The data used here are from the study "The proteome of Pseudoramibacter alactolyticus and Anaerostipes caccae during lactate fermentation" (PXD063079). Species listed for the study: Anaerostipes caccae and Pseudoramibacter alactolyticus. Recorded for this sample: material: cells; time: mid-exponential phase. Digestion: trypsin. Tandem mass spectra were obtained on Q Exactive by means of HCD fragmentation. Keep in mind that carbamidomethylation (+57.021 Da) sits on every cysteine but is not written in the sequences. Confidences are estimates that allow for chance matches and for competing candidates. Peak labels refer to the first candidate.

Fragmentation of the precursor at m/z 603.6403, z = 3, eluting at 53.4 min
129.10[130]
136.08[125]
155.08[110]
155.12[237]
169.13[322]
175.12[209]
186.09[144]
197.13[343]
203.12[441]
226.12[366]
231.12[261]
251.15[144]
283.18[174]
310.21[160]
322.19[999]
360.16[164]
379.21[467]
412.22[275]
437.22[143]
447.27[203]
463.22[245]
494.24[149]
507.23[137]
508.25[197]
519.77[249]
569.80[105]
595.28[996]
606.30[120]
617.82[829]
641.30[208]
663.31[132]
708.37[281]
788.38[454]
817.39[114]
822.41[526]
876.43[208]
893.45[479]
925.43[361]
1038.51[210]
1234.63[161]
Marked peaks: 175.12 (y1+ +R) | 322.19 (y2+ +F) | 437.22 (y3+ +D) | 508.25 (y4+ +A) | 595.28 (y5+ +S) | 708.37 (y6+ +L) | 822.41 (y7+ +N) | 893.45 (y8+ +A) | 231.12 (b2+ +VM) | 360.16 (b3+ +E) | 507.23 (b4+ +F) | 606.30 (b5+ +V) | 663.31 (b6+ +G) | 817.39 (b8+ +PG) | 876.43 (y8-NH3+) | 203.12 (a2+) | 155.08 (int(GP)) | 186.09 (int(AN))
Peptide matches:
  VMEFVGPGVANLSADFR: 0.99
Modifications: none
Error: +3.5 ppm
Intensity explained: 49%
Cleavages seen: 14 of 16
Species: Anaerostipes caccae
Order not fixed by the main ion series: V1-M2, P7-G8